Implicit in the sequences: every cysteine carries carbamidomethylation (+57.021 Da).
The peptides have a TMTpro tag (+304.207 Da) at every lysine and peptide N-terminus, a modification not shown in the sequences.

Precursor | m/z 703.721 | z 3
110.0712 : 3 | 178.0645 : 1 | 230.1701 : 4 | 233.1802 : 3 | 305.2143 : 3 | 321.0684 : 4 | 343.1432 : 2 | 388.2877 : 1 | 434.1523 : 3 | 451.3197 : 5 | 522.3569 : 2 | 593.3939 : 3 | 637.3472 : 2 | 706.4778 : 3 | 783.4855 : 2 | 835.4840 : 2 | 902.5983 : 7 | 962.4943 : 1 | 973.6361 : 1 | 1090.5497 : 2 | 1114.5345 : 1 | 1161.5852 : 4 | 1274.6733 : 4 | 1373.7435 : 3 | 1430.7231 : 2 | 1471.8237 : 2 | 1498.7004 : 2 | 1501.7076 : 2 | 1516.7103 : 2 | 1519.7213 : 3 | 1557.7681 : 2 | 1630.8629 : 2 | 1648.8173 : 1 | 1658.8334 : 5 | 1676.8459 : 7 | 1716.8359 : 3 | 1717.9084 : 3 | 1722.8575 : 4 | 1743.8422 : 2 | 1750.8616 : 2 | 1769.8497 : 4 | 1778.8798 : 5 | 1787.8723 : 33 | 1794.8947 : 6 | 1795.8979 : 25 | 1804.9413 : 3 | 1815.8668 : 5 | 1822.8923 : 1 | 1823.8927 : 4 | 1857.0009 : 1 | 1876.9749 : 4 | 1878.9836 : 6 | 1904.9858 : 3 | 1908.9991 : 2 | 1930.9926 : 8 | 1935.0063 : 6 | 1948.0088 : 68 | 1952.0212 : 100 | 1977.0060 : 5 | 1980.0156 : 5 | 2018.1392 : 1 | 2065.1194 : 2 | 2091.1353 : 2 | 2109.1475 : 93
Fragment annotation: 305.2143 tag ion | 451.3197 y1 | 637.3472 b4 | 835.4840 b6 | 962.4943 y5 | 1090.5497 y6 | 1161.5852 y7 | 1274.6733 y8 | 1373.7435 y9 | 1630.8629 y12 | 1658.8334 b13 | 1717.9084 y13 | 2109.1475 parent
Peptide call: SSGTVVLAQCTVEK + a sodium ion in place of a proton (+21.982 Da) (site open)
How sure: low
Observed mass: 2108.141 Da

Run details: Origin (species): Rattus norvegicus. Recorded for this sample: material: hippocampus; time: aged (70 weeks old at start); tmt mix: ethanol gavage and water gavage rats; fraction: 4. Proteolysis was carried out with trypsin. Instrument of acquisition: Q Exactive HF.